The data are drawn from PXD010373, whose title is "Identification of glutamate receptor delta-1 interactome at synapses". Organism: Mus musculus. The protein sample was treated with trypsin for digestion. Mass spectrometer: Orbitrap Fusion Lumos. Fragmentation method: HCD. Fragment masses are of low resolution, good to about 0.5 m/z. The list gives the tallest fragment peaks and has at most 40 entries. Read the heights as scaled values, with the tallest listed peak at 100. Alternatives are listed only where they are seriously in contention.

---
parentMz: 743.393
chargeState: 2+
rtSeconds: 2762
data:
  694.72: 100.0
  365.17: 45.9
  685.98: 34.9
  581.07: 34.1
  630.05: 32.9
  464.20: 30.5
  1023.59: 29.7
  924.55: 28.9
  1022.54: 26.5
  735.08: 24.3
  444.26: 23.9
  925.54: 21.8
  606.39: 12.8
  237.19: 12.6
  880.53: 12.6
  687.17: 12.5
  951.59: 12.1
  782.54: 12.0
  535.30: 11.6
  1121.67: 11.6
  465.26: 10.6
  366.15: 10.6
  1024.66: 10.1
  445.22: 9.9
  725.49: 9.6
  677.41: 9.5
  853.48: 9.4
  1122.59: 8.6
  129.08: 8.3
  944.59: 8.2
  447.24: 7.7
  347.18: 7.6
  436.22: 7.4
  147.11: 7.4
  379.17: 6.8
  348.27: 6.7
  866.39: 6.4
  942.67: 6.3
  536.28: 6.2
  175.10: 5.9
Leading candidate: LHIPPAYTEVMSK (prob. 98%)
PTMs: none | Monoisotopic mass: 1484.7697 Da | Share of listed intensity explained: 38% | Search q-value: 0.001 | Protein match: TBC1 domain family member 8B (Tbc1d8b, A3KGB4) | Measured neutral mass: 1484.771 Da
Assigned peaks: 147.11 is y1, 365.17 is y3, 464.20 is y4, 694.72 is y6, 1022.54 is b9, 1121.67 is b10, 129.08 is y1-H2O, 677.41 is y6-NH3, 366.15 is y3 iso1, 465.26 is y4 iso1